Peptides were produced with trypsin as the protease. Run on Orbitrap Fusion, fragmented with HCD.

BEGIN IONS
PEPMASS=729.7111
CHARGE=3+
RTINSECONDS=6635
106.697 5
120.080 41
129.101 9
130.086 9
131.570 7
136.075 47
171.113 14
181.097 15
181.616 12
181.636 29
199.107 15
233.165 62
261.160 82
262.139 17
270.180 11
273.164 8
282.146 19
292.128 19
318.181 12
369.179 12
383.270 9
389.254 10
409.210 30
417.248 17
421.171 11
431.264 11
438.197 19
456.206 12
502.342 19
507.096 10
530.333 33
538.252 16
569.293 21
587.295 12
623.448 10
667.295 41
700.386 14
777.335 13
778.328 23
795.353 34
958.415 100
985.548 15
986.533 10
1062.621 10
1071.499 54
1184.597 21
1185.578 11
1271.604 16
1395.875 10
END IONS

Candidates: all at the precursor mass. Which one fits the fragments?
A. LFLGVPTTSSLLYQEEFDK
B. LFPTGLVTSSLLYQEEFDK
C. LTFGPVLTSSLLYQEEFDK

The answer is LFLGVPTTSSLLYQEEFDK, option A.

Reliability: almost certain, 99%
Fragment matches:
120.080: F immonium
129.101: y1-H2O
130.086: y1-NH3
136.075: Y immonium
171.113: int(LG)
181.097: int(PT-H2O)
199.107: int(PT)
233.165: a2
261.160: b2
262.139: y2
270.180: int(LGV)
292.128: int(YQ)
318.181: int(FLG)
409.210: y3
417.248: int(FLGV)
421.171: int(YQE)
431.264: b4
502.342: a5
530.333: b5
538.252: y4
667.295: y5
777.335: y6-H2O
778.328: y6-NH3
795.353: y6
958.415: y7
985.548: b10-H2O
1071.499: y8
1184.597: y9
1271.604: y10